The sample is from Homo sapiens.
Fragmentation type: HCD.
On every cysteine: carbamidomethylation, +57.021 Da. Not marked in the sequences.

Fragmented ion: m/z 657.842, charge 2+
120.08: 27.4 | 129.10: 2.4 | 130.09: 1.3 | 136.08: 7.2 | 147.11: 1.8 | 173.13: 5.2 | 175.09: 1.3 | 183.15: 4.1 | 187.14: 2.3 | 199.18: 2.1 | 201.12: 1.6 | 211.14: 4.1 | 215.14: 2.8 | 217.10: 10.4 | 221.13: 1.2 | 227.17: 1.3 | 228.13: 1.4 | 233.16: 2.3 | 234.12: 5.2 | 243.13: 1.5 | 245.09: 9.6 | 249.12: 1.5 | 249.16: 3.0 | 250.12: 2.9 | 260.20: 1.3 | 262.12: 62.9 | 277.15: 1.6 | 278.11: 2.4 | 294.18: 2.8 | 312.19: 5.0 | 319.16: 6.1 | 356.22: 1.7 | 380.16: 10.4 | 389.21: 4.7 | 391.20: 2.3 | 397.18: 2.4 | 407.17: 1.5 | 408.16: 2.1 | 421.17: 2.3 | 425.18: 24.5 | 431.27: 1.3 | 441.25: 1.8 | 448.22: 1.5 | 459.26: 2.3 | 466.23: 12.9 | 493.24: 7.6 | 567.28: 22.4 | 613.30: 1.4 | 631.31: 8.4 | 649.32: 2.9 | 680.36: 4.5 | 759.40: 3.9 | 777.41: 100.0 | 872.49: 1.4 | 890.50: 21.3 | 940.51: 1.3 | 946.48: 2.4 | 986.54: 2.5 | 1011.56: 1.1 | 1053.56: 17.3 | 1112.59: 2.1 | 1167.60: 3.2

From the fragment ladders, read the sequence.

The 2+ precursor at m/z 657.842 corresponds to a neutral mass of 1313.669 Da.

y ladder from the C-terminus, baseline water + proton = 19.018:
y1 147.11: +128.09 = K
y3 319.16: +172.05 = possibly D + G
y4 466.23: +147.07 = F
y5 567.28: +101.05 = T
y6 680.36: +113.08 = L/I
y7 777.41: +97.05 = P
y8 890.50: +113.09 = L/I
y10 1167.60: +277.10 = possibly N + Y
From the last y ion to the intact peptide (MH+): 147.08 = F

b series, read from the N-terminus, beginning at a proton (1.007):
b2 262.12: +261.11 = possibly F + N
b3 425.18: +163.06 = Y

Joining the ladders at b 262.12 and y 1167.60: 114.04 = N

That gives FNYLPLTF(172.05 Da)K; these steps do not settle the rest. L is written for L/I.

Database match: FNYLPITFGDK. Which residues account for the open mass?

Gap 172.05 -> GD (172.048)
The whole peptide comes to 1313.666 Da, against 1313.669 measured.

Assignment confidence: 99%
Annotation: 120.08 -> immonium F, 129.10 -> y1-H2O, 130.09 -> y1-NH3, 136.08 -> immonium Y, 147.11 -> y1, 183.15 -> int LP-CO, 187.14 -> int IT-CO, 211.14 -> int LP, 215.14 -> int IT, 221.13 -> int TF-CO, 234.12 -> a2, 245.09 -> b2-NH3, 249.12 -> int TF, 249.16 -> int YL-CO, 250.12 -> int NY-CO, 262.12 -> b2, 277.15 -> int YL, 278.11 -> int NY, 294.18 -> int PIT-H2O, 312.19 -> int PIT, 319.16 -> y3, 389.21 -> y7++, 391.20 -> int NYL, 397.18 -> a3, 407.17 -> b3-H2O, 408.16 -> b3-NH3, 421.17 -> int TFGD, 425.18 -> b3, 448.22 -> y4-H2O, 459.26 -> int PITF, 466.23 -> y4, 567.28 -> y5, 631.31 -> int PITFGD, 649.32 -> p-NH3++, 680.36 -> y6, 759.40 -> y7-H2O, 777.41 -> y7, 872.49 -> y8-H2O, 890.50 -> y8, 1167.60 -> y10